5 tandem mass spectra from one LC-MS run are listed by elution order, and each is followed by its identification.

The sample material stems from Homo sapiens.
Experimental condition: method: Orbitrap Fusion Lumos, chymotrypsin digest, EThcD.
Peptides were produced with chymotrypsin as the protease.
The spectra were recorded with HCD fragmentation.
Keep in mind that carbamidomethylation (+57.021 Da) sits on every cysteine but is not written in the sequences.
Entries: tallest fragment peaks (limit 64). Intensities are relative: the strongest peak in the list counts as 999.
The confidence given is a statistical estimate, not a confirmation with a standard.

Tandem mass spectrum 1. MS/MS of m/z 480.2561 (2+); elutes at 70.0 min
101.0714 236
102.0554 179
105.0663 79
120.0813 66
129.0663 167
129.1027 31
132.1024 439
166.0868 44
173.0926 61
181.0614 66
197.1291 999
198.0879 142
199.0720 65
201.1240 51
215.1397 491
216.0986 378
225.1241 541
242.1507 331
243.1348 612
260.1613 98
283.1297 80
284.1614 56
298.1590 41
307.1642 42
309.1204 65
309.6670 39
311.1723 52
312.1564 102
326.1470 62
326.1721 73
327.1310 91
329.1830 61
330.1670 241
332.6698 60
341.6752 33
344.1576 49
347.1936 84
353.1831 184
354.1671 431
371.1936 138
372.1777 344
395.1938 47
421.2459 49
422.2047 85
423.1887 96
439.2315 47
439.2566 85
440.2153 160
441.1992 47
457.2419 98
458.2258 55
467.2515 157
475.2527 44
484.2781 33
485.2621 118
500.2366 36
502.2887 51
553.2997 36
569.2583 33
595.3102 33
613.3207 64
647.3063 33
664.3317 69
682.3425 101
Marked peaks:
132.1024	y_1 +L
260.1613	y_2 +Q
347.1936	y_3 +S
475.2527	y_4 +Q
243.1348	b_2 +EI
372.1777	b_3 +E
485.2621	b_4 +L
613.3207	b_5 +Q
242.1507	y_2-H2O
329.1830	y_3-H2O
330.1670	y_3-NH3
457.2419	y_4-H2O
458.2258	y_4-NH3
225.1241	b_2-H2O
354.1671	b_3-H2O
467.2515	b_4-H2O
595.3102	b_5-H2O
682.3425	b_6-H2O
102.0554	a_1
215.1397	a_2
198.0879	int(QS-H2O)
216.0986	int(QS)
326.1470	int(QSQ-H2O)
344.1576	int(QSQ)
353.1831	int(ELQ-H2O)
371.1936	int(ELQ)
484.2781	int(IELQ)
101.0714	imm. Q
Likeliest peptide: EIELQSQL (confidence 99%)

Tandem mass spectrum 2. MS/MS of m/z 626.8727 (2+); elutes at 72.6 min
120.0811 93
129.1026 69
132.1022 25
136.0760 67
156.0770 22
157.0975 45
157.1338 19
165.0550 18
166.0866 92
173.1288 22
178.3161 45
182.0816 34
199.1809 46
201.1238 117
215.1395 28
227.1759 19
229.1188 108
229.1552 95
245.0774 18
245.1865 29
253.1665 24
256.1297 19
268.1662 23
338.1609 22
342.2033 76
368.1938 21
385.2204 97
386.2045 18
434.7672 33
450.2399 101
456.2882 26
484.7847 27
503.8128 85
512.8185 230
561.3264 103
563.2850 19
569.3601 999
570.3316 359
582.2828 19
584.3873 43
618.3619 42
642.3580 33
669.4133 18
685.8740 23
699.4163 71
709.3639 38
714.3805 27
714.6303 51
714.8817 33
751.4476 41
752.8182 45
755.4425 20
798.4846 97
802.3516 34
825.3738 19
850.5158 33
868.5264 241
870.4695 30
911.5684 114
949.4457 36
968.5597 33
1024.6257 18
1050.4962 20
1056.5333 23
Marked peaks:
132.1022	y_1 +L
868.5264	y_8
434.7672	y_8++
1024.6257	y_9 +R
512.8185	y_9++
569.3601	y_10++ +L
229.1188	b_2 +DL
385.2204	b_3 +R
751.4476	b_7
850.5158	b_8 +V
503.8128	b_9++ +R
561.3264	b_10++ +D
386.2045	y_3-NH3
368.1938	b_3-NH3
201.1238	a_2
618.3619	p-NH3++
129.1026	int(GV-CO)
157.0975	int(GV)
Likeliest peptide: DLRPGVIVRDL (confidence 95%)

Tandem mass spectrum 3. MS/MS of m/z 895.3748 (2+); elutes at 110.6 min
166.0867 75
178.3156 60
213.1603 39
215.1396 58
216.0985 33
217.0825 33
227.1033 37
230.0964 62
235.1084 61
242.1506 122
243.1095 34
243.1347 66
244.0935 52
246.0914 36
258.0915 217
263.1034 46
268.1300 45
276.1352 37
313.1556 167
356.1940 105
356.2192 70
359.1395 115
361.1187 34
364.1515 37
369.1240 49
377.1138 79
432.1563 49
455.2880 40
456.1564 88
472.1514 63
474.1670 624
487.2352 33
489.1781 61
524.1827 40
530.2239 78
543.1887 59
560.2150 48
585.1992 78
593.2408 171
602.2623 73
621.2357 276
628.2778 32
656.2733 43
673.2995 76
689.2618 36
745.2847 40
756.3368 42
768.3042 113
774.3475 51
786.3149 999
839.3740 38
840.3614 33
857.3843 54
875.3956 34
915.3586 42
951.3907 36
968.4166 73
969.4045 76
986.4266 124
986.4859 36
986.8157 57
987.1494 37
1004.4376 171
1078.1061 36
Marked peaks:
166.0867	y_1 +F
313.1556	y_2 +F
689.2618	y_5 +CTD
786.3149	y_6 +P
915.3586	y_7 +E
242.1506	b_2 +IQ
356.1940	b_3 +N
487.2352	b_4 +M
602.2623	b_5 +D
673.2995	b_6 +A
774.3475	b_7 +T
875.3956	b_8 +T
1004.4376	b_9 +E
768.3042	y_6-H2O
656.2733	b_6-NH3
756.3368	b_7-H2O
857.3843	b_8-H2O
986.4266	b_9-H2O
217.0825	int(TD)
227.1033	int(EP)
230.0964	int(PC-CO)
235.1084	int(DF-CO)
243.1095	int(QN)
246.0914	int(NM)
258.0915	int(PC)
263.1034	int(DF)
359.1395	int(PCT)
361.1187	int(NMD)
364.1515	int(TDF)
377.1138	int(CTD)
432.1563	int(NMDA)
474.1670	int(PCTD)
489.1781	int(QNMD)
524.1827	int(CTDF)
621.2357	int(PCTDF)
Likeliest peptide: IQNMDATTEPCTDFF (confidence 99%)

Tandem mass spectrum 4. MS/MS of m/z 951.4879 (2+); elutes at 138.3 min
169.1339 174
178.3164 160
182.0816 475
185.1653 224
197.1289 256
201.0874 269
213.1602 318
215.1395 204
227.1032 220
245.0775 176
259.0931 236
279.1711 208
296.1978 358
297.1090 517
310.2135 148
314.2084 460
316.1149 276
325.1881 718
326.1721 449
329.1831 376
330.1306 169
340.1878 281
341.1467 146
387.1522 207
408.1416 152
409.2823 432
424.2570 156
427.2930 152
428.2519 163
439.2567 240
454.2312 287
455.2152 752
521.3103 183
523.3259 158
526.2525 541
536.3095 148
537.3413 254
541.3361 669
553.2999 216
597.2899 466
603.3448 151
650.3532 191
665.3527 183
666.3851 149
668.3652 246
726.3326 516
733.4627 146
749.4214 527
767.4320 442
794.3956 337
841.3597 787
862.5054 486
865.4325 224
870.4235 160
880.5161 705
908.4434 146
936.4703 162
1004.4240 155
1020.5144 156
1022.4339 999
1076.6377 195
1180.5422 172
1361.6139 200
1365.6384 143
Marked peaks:
279.1711	y_2 +LF
1365.6384	y_12
213.1602	b_2 +VL
310.2135	b_3 +P
409.2823	b_4 +V
537.3413	b_5 +Q
733.4627	b_7 +PV
185.1653	a_2
Likeliest peptide: VLPVQPVSSIEEQGCLF (confidence 90%)

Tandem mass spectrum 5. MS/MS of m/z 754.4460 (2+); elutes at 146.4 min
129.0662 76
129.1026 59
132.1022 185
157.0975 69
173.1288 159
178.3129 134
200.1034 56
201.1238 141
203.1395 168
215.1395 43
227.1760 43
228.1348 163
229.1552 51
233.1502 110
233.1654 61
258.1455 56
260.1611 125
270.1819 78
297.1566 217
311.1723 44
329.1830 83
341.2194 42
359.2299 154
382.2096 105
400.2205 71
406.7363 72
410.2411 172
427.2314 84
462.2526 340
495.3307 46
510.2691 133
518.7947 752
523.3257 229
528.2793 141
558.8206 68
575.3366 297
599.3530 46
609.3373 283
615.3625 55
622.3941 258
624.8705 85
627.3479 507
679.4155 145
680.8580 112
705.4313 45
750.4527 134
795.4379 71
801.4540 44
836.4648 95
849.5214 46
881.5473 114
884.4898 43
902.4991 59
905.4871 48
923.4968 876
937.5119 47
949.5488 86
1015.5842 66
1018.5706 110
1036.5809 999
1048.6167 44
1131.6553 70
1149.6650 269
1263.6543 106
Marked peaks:
132.1022	y_1 +L
203.1395	y_2 +A
260.1611	y_3 +G
359.2299	y_4 +V
881.5473	y_9
201.1238	b_2 +TV
258.1455	b_3 +G
329.1830	b_4 +A
400.2205	b_5 +A
528.2793	b_6 +Q
627.3479	b_7 +V
795.4379	b_9 +PA
923.4968	b_10 +Q
1036.5809	b_11 +L
1149.6650	b_12 +L
341.2194	y_4-H2O
311.1723	b_4-H2O
382.2096	b_5-H2O
510.2691	b_6-H2O
609.3373	b_7-H2O
905.4871	b_10-H2O
1018.5706	b_11-H2O
1131.6553	b_12-H2O
173.1288	a_2
599.3530	a_7
129.0662	int(GA)
129.1026	int(VG-CO)
157.0975	int(VG)
200.1034	int(AQ)
227.1760	int(LL)
228.1348	int(QV)
270.1819	int(LVG)
297.1566	int(PAQ)
410.2411	int(PAQL)
523.3257	int(PAQLL)
622.3941	int(PAQLLV)
Likeliest peptide: TVGAAQVPAQLLVGAL (confidence 99%)